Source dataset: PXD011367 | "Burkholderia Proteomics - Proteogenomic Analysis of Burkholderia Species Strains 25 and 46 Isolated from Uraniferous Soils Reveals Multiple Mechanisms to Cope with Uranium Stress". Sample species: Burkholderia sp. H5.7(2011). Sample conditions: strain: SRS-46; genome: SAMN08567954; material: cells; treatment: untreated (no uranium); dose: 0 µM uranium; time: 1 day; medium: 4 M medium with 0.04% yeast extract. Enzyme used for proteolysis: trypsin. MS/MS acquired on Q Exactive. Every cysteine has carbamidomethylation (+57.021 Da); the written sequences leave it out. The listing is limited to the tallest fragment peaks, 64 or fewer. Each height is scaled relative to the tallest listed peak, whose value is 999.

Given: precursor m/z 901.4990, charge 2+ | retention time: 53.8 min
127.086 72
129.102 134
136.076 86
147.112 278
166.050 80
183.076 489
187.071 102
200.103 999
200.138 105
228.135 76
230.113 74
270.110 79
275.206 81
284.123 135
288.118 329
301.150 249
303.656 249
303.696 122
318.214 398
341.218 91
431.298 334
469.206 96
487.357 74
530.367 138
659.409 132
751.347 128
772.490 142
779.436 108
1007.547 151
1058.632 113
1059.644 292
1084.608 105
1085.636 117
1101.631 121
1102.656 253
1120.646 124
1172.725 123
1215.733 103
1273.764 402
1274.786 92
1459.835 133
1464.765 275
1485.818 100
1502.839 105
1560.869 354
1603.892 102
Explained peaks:
mz,ion
200.103,b2+
183.076,b2-NH3+
318.214,y2+
431.298,y3+
288.118,internal TGE
147.112,y1+
301.150,b3+
772.490,y6+
530.367,y4+
284.123,b3-NH3+
129.102,y1-H2O+
659.409,y5+
187.071,internal GE
469.206,b5-H2O+
270.110,internal TGE-H2O
230.113,internal QT
Plausible peptides:
* AQTGETLDTLLEVIK[+43.0058]K - 85%
Mods: carbamylation on K15 | Calculated mass: 1800.9833 Da | Error: +0.1 ppm | Matched intensity: 49% | Cleavages seen: 8 of 15 | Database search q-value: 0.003 | Source protein: Bacterial DNA-binding family protein (hupB, A0A081V8L5) | Precursor neutral mass: 1800.983 Da | Residues the ladder does not order: A1-Q2, G4-L10